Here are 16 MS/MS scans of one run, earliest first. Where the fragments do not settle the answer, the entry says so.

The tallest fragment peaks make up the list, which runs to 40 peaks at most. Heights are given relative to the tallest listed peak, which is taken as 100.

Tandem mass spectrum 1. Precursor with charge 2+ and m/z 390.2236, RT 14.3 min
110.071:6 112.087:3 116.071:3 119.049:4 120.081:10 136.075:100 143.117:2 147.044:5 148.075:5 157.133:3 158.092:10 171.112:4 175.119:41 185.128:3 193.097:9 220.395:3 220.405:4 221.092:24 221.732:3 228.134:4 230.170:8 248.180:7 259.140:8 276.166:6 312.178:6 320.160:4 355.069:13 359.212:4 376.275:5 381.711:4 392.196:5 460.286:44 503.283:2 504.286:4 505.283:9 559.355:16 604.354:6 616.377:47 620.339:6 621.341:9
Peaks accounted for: 112.087 immonium R-17, 136.075 immonium Y, 143.117 internal VA-28, 157.133 internal AI-28, 158.092 y1-17, 171.112 internal VA, 175.119 y1, 185.128 internal AI, 193.097 a2, 221.092 b2, 228.134 internal GVA, 259.140 y2-17, 276.166 y2, 320.160 b3, 381.711 precursor-17(2+), 460.286 y4, 504.286 b5, 559.355 y5, 616.377 y6
Hits:
#1 YGVAITR (prob. 0.95)
PTMs: none; Chemical formula: C35H58N10O10; Observed mass: 778.433 Da

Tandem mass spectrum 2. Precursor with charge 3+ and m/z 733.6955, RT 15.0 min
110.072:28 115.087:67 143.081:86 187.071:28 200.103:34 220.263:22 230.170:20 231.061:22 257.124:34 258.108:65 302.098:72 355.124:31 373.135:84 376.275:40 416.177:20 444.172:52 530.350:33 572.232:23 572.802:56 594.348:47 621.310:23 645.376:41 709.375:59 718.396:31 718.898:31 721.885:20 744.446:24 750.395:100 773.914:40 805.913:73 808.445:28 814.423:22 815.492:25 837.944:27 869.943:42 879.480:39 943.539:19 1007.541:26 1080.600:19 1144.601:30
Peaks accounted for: 110.072 immonium H, 115.087 a2, 143.081 b2, 187.071 internal AD, 200.103 internal AQ, 230.170 intact tag, 231.061 internal DD, 257.124 internal QQ, 258.108 b3, 302.098 internal ADD, 355.124 b4-18, 373.135 b4, 376.275 y1, 416.177 a5, 444.172 b5, 530.350 y3-64, 572.232 b6, 572.802 y8(2+), 594.348 y3, 645.376 y4-64, 709.375 y4, 718.396 y13-64(2+), 718.898 y13-64(2+) isotope, 721.885 y12(2+), 744.446 y5-64, 750.395 y13(2+), 805.913 y14-17(2+), 808.445 y5, 814.423 y14(2+), 869.943 y15-17(2+), 879.480 y6, 943.539 y7-64, 1007.541 y7, 1080.600 y8-64, 1144.601 y8
Hits:
#1 AADDAQQGGAAVHQAVDAM(+15.99)K(+229.16) (prob. 0.99)
PTMs: oxidation on M19 and a TMT 6/10/11-plex tag on K20; Chemical formula: C87[13C]4H148N27[15N]O33S; Observed mass: 2198.065 Da

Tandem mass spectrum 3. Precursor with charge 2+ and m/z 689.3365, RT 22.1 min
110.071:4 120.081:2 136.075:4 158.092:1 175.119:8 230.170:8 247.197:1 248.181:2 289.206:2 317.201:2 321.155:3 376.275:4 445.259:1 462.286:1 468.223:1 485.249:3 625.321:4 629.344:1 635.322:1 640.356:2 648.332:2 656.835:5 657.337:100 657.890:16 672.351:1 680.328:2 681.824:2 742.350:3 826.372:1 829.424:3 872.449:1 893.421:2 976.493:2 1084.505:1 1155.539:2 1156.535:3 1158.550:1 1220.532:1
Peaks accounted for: 120.081 immonium F, 136.075 immonium Y, 158.092 y1-17, 175.119 y1, 230.170 intact tag, 289.206 a1, 317.201 b1, 321.155 y2-17, 445.259 b3, 468.223 y3-17, 485.249 y3, 629.344 b5-64, 657.337 precursor-64(2+), 680.328 precursor-18(2+), 829.424 b7-64, 893.421 b7, 976.493 b8-64
Hits:
#1 (+229.16)-SGATM(+15.99)AEFYR (prob. 0.60)
#2 anything else (prob. 0.40)
Observed mass: 1376.658 Da

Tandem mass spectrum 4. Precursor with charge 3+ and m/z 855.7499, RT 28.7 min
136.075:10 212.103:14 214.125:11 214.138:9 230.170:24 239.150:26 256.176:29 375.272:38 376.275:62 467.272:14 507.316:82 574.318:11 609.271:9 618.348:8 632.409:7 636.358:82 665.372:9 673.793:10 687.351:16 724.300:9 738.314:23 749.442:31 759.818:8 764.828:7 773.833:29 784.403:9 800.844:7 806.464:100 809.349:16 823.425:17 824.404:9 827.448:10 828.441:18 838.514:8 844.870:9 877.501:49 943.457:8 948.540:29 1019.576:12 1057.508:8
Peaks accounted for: 136.075 immonium Y, 212.103 internal PN, 230.170 intact tag, 239.150 b2-17, 256.176 b2, 376.275 y1, 467.272 b4, 507.316 y2, 609.271 b10(2+), 618.348 y3-18, 636.358 y3, 665.372 b6, 673.793 b11(2+), 738.314 b12(2+), 749.442 y4, 764.828 b13-18(2+), 773.833 b13(2+), 800.844 b14-17(2+), 806.464 y5, 809.349 b14(2+), 828.441 b7, 844.870 b15(2+), 877.501 y6, 943.457 b8, 948.540 y7, 1019.576 y8, 1057.508 b9
Hits:
#1 VRPNPTYDNC(+57.02)EEAAAAGLEMK(+229.16) (prob. 0.99)
PTMs: carbamidomethylation on C10 and a TMT 6/10/11-plex tag on K21; Chemical formula: C105[13C]4H174N29[15N]O37S2; Observed mass: 2564.228 Da

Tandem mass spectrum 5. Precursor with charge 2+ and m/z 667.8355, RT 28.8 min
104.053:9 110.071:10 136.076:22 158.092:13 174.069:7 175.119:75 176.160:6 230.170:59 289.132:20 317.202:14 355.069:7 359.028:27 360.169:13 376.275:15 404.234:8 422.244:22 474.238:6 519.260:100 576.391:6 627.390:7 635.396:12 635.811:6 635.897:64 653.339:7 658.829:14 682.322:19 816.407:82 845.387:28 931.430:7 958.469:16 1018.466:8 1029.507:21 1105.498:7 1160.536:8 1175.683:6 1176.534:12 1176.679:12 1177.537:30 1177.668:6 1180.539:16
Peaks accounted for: 104.053 immonium M, 136.076 immonium Y, 158.092 y1-17, 175.119 y1, 230.170 intact tag, 289.132 y2-17, 317.202 b1, 360.169 y3-17, 404.234 b2, 519.260 b3, 653.339 y5, 658.829 precursor-18(2+), 682.322 b4, 816.407 y6, 845.387 b5, 931.430 y7, 958.469 b6, 1018.466 y8, 1029.507 b7
Hits:
#1 (+229.16)-SSN(+0.98)YYLAMR (prob. 0.99)
PTMs: a TMT 6/10/11-plex tag on the N-terminus and deamidation on N3; Chemical formula: C56[13C]4H92N13[15N]O18S; Observed mass: 1333.656 Da

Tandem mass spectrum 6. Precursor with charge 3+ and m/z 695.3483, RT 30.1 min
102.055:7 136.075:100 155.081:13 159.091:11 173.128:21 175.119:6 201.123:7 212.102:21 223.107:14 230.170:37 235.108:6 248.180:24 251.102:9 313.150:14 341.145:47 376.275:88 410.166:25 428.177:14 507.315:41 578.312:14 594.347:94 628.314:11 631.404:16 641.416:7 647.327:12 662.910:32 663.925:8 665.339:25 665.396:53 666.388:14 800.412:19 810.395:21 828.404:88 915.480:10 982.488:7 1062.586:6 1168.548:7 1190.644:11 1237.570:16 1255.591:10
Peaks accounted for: 102.055 immonium E, 136.075 immonium Y, 155.081 internal PG, 212.102 internal PGG, 223.107 internal SY-28, 230.170 intact tag, 235.108 internal YA, 251.102 internal SY, 341.145 internal PGGE, 376.275 y1, 428.177 internal PGGES, 507.315 y2, 578.312 b3, 594.347 y3, 628.314 y10(2+), 647.327 b4-18, 665.339 b4, 665.396 y4, 800.412 a5, 810.395 b5-18, 828.404 b5, 915.480 y6, 982.488 b7, 1168.548 b9, 1237.570 b10-18, 1255.591 b10
Hits:
#1 (+229.16)-YNASYPGGESYASMK(+229.16) isolated at M+1 (prob. 0.99)
PTMs: a TMT 6/10/11-plex tag on the N-terminus and a TMT 6/10/11-plex tag on K15; Chemical formula: C87[13C]8H141N19[15N]2O29S; Observed mass: 2083.023 Da (M+1 peak)

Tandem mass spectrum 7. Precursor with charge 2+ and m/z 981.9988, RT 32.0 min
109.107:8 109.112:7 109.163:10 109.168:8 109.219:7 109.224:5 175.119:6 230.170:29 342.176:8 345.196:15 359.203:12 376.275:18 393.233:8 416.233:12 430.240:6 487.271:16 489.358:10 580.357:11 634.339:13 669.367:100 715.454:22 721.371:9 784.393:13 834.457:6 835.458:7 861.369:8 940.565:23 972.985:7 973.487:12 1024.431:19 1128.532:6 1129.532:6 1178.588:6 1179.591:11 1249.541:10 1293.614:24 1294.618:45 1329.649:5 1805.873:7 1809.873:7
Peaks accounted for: 175.119 y1, 230.170 intact tag, 342.176 y3-17, 345.196 b1, 359.203 y3, 416.233 b2, 430.240 y4, 487.271 b3, 634.339 b4, 669.367 y7, 721.371 b5, 784.393 y8, 834.457 b6, 835.458 b6 isotope, 972.985 precursor-17(2+), 973.487 precursor-17(2+) isotope, 1128.532 y11, 1129.532 y11 isotope, 1178.588 b9, 1179.591 b9 isotope, 1293.614 b10, 1294.618 b10 isotope
Hits:
#1 (+229.16)-DAAFSITQDDPAAAPSR isolated at M+1 (prob. 0.99)
PTMs: a TMT 6/10/11-plex tag on the N-terminus; Chemical formula: C81[13C]4H133N22[15N]O30; Observed mass: 1961.983 Da (M+1 peak)

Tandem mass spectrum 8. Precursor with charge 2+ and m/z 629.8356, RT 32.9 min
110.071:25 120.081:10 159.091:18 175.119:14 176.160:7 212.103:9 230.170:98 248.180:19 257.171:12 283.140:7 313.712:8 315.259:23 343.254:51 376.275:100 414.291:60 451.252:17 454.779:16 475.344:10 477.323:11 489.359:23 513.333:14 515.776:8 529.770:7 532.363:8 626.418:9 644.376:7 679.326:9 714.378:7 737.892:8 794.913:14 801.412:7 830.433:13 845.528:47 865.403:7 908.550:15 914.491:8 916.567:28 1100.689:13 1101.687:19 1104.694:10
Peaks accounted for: 159.091 immonium W, 175.119 y1, 230.170 intact tag, 714.378 y6
Hits:
#1 (+229.16)-WEPEELAR (prob. 0.50)
#2 anything else (prob. 0.50)
Observed mass: 1257.657 Da

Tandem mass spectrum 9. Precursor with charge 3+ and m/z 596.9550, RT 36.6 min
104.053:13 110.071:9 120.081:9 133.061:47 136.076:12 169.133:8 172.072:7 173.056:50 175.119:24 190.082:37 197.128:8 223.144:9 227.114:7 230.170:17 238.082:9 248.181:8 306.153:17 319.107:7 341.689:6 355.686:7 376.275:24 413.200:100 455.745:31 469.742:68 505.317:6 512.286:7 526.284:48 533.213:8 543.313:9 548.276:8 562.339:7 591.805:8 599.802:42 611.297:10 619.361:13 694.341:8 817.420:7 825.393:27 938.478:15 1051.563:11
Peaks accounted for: 104.053 immonium M, 110.071 immonium H, 133.061 y1, 172.072 y2-18, 173.056 y2-17, 190.082 y2, 230.170 intact tag, 306.153 b3(2+), 355.686 b4(2+), 413.200 b5(2+), 469.742 b6(2+), 526.284 b7(2+), 599.802 b8(2+), 611.297 b3, 825.393 b5, 938.478 b6, 1051.563 b7
Hits:
#1 (+229.16)-EHDVDILM(+15.99)VGGGMGN (prob. 0.85)
#2 (+229.16)-EHDVDILMVGGGM(+15.99)GN (prob. 0.15)
PTMs: a TMT 6/10/11-plex tag on the N-terminus and oxidation on M8; Chemical formula: C71[13C]4H122N19[15N]O26S2; Observed mass: 1787.843 Da

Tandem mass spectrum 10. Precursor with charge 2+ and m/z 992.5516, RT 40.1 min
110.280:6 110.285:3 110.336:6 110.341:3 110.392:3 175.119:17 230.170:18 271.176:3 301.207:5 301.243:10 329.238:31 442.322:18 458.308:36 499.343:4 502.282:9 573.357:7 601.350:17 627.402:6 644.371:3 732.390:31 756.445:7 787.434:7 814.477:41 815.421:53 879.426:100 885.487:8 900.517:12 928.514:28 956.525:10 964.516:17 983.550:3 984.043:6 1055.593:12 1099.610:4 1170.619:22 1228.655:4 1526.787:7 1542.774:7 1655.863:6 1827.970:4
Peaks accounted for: 175.119 y1, 230.170 intact tag, 271.176 y2-17, 301.243 a1, 329.238 b1, 442.322 b2, 458.308 y4, 499.343 b3, 627.402 b4, 644.371 y6, 756.445 b5, 814.477 y8, 885.487 b6, 956.525 b7, 983.550 precursor-18(2+), 984.043 precursor-17(2+), 1055.593 b8, 1099.610 y11, 1170.619 b9, 1228.655 y12, 1526.787 b13, 1542.774 y15, 1655.863 y16
Hits:
#1 (+229.16)-VIGQEEAVN(+0.98)AVADAVIR (prob. 0.99)
PTMs: a TMT 6/10/11-plex tag on the N-terminus and deamidation on N9; Chemical formula: C83[13C]4H147N22[15N]O29; Observed mass: 1983.089 Da

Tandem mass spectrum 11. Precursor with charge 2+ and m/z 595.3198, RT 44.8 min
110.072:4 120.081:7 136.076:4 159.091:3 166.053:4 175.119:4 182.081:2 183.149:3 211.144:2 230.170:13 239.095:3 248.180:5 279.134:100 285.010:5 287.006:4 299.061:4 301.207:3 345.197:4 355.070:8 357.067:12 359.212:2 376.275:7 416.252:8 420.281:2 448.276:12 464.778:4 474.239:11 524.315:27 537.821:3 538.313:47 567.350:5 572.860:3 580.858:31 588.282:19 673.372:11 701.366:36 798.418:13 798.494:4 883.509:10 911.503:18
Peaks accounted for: 136.076 immonium Y, 182.081 y1, 183.149 internal LP-28, 211.144 internal LP, 230.170 intact tag, 279.134 y2, 345.197 b1, 474.239 b2, 588.282 b3, 673.372 a4, 701.366 b4, 798.418 b5, 883.509 a6, 911.503 b6
Hits:
#1 (+229.16)-DENLPLPY (prob. 0.99)
PTMs: a TMT 6/10/11-plex tag on the N-terminus; Chemical formula: C52[13C]4H85N10[15N]O17; Observed mass: 1188.625 Da

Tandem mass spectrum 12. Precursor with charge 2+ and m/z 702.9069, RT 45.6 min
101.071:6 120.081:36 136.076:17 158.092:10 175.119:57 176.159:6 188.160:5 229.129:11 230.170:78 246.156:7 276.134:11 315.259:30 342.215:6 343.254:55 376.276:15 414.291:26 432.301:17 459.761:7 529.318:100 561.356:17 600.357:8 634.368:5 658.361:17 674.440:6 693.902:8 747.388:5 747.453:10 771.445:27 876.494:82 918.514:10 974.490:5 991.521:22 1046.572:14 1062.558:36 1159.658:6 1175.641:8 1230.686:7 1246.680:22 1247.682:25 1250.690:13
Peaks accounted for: 101.071 immonium Q, 120.081 immonium F, 158.092 y1-17, 175.119 y1, 229.129 y2-17, 230.170 intact tag, 246.156 y2, 276.134 internal FQ, 315.259 a1, 342.215 y3-17, 343.254 b1, 414.291 b2, 529.318 b3, 634.368 y5, 658.361 b4, 693.902 precursor-18(2+), 747.453 y6, 771.445 b5, 876.494 y7, 918.514 b6, 974.490 y8-17, 991.521 y8, 1046.572 b7, 1062.558 y9, 1159.658 b8, 1230.686 b9
Hits:
#1 (+229.16)-IAN(+0.98)EIFQLAR (prob. 0.99)
PTMs: a TMT 6/10/11-plex tag on the N-terminus and deamidation on N3; Chemical formula: C61[13C]4H106N15[15N]O18; Observed mass: 1403.799 Da

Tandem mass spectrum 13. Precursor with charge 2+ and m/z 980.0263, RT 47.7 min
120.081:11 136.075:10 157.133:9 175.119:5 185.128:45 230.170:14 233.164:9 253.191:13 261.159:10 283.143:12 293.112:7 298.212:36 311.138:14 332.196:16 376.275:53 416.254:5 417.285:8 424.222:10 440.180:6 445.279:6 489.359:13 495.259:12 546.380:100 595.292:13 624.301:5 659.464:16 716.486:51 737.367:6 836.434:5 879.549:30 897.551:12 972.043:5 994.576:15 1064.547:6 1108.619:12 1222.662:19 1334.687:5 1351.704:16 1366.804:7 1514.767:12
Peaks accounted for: 120.081 immonium F, 136.075 immonium Y, 157.133 a2, 185.128 b2, 230.170 intact tag, 233.164 internal IF-28, 261.159 internal IF, 283.143 internal FY-28, 293.112 internal YE, 298.212 b3, 311.138 internal FY, 332.196 internal AIF, 376.275 y1, 417.285 a4, 424.222 internal IFY, 440.180 internal FYE, 445.279 b4, 489.359 y2, 495.259 internal AIFY, 546.380 y3, 659.464 y4, 716.486 y5, 879.549 y6, 994.576 y7, 1108.619 y8, 1222.662 y9, 1334.687 y10-17, 1351.704 y10, 1514.767 y11
Hits:
#1 IAIFYENNDYGIGLK(+229.16) (prob. 0.99)
PTMs: a TMT 6/10/11-plex tag on K15; Chemical formula: C89[13C]4H140N19[15N]O26; Observed mass: 1958.038 Da

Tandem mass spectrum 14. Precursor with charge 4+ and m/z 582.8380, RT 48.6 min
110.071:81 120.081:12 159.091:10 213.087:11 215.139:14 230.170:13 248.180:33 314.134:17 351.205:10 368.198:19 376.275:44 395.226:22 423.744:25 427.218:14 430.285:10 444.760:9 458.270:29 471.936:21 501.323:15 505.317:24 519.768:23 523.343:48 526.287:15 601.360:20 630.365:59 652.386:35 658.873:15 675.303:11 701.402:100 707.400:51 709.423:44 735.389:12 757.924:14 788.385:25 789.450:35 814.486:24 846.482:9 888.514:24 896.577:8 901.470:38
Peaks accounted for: 110.071 immonium H, 120.081 immonium F, 213.087 internal PD, 215.139 internal IT, 230.170 intact tag, 314.134 internal TPD, 376.275 y1, 395.226 y4(2+), 427.218 internal ITPD, 430.285 b2, 444.760 y5(2+), 471.936 y10(3+), 501.323 b3, 505.317 y2, 526.287 internal PDTLV, 601.360 y8(2+), 630.365 b4, 652.386 y3, 658.873 y9(2+), 701.402 b5, 707.400 y10(2+), 757.924 y11(2+), 789.450 y4, 814.486 b6, 888.514 y5
Hits:
#1 (+229.16)-TVAEAITPDTLVVHFEK(+229.16) (prob. 0.99)
PTMs: a TMT 6/10/11-plex tag on the N-terminus and a TMT 6/10/11-plex tag on K17; Chemical formula: C101[13C]8H176N22[15N]2O31; Observed mass: 2327.323 Da

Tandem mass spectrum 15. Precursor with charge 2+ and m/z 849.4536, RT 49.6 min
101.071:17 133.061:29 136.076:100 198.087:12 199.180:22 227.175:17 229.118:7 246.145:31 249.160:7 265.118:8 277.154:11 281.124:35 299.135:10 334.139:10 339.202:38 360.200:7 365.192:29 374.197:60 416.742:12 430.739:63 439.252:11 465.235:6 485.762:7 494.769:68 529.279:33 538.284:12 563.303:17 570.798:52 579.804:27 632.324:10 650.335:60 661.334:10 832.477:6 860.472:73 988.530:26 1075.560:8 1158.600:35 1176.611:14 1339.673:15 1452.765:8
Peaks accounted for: 101.071 immonium Q, 133.061 y1, 136.076 immonium Y, 199.180 internal LI-28, 227.175 internal LI, 229.118 y2-17, 246.145 y2, 249.160 internal YL-28, 265.118 internal TY, 277.154 internal YL, 339.202 internal PIQ, 465.235 internal STYL, 563.303 b3, 632.324 b4-18, 650.335 b4, 832.477 a6, 860.472 b6, 988.530 b7, 1075.560 b8, 1158.600 b9-18, 1176.611 b9, 1339.673 b10, 1452.765 b11
Hits:
#1 (+229.16)-FGESPIQSTYLIN (prob. 0.99)
PTMs: a TMT 6/10/11-plex tag on the N-terminus; Chemical formula: C75[13C]4H121N16[15N]O24; Observed mass: 1696.893 Da

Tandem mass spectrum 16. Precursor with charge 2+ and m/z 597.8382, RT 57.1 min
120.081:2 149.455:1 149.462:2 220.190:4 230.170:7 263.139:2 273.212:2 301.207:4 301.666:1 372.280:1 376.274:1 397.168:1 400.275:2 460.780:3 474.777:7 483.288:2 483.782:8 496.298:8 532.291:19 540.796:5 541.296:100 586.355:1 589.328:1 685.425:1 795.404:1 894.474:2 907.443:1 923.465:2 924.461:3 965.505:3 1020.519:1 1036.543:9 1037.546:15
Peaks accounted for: 230.170 intact tag, 273.212 a1, 301.207 b1, 372.280 a2, 397.168 y3, 400.275 b2, 586.355 b3, 589.328 precursor-17(2+), 685.425 b4, 795.404 y6, 894.474 y7
Hits:
#1 (+229.16)-AVWVIQDL with a sodium ion in place of a proton (+21.982 Da) (unlocalised) (prob. 0.40)
#2 anything else (prob. 0.60)
Observed mass: 1193.662 Da

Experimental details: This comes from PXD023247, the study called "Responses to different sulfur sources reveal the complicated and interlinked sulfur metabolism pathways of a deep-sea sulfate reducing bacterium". The sample was sourced from Oceanidesulfovibrio marinus. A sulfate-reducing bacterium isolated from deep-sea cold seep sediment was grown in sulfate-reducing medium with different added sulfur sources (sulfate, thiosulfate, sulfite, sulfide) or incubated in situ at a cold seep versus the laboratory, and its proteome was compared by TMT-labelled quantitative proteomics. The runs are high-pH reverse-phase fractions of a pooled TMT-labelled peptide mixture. Conditions of this sample: run type: fraction series; strain: CS1; material: cells. Peptides were produced with trypsin as the protease. Spectra from Q Exactive Plus, fragmentation method HCD.